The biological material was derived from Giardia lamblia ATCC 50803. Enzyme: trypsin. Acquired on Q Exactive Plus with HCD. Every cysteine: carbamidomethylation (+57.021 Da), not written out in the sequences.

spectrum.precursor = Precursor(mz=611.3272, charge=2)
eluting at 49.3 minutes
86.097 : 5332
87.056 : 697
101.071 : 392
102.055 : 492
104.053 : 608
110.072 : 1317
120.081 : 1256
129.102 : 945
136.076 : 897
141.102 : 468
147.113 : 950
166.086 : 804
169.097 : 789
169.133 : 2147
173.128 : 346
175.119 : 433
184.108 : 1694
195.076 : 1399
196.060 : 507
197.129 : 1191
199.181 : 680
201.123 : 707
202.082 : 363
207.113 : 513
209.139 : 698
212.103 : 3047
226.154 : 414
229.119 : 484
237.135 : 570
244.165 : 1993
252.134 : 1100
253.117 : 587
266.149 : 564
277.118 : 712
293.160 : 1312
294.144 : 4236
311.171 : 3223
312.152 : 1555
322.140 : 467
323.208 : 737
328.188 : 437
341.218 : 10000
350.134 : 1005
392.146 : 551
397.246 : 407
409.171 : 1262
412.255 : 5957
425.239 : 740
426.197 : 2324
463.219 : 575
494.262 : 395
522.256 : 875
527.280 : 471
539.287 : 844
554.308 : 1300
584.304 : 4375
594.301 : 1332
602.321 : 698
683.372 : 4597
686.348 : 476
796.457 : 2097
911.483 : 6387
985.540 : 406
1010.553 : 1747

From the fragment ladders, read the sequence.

The precursor ion (m/z 611.3272, charge 2+) has a neutral mass of 1220.640 Da.

Reading from the C-terminal end, the y series starts at water plus a proton (19.018):
y1 147.113: +128.095 = K
y2 244.165: +97.052 = P
y3 341.218: +97.053 = P
y4 412.255: +71.037 = A
y5 527.280: +115.025 = D
y6 584.304: +57.024 = G
y7 683.372: +99.068 = V
y8 796.457: +113.085 = L/I
y9 911.483: +115.026 = D
y10 1010.553: +99.070 = V
MH+ exceeds the last y ion by 211.09, corresponding to a gap that could be N + P

Series: b; read from: N-terminus; start: a proton (1.007):
b2 212.103: +211.096 = a gap that could be N + P
b3 311.171: +99.068 = V
b4 426.197: +115.026 = D
b5 539.287: +113.090 = L/I

Reading, N- to C-terminus: [211.096]VDLVGDAPPK (unresolved stretches are given as masses). Each L may be isoleucine.

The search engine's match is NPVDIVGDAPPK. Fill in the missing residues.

211.096 Da is NP, whose residues add up to 211.096.
Peptide mass: 1220.640 Da (calculated).

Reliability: 99%
Peak labels: Imm-L/I 86.097, a1 87.056, y1-H2O 129.102, AP-CO internal 141.102, y1 147.113, AP internal 169.097, PV-CO internal 169.133, a2 184.108, b2-NH3 195.076, PV internal 197.129, DI-CO internal 201.123, b2 212.103, y2-H2O 226.154, DI internal 229.119, y2 244.165, APP internal 266.149, b3-H2O 293.160, b3-NH3 294.144, b3 311.171, y3-H2O 323.208, VDI internal 328.188, y3 341.218, b4-NH3 409.171, y4 412.255, PVDI internal 425.239, b4 426.197, b5-NH3 522.256, y5 527.280, b5 539.287, y11^2 554.308, y6 584.304, prec-H2O^2 602.321, y7 683.372, y8 796.457, y9 911.483, y10 1010.553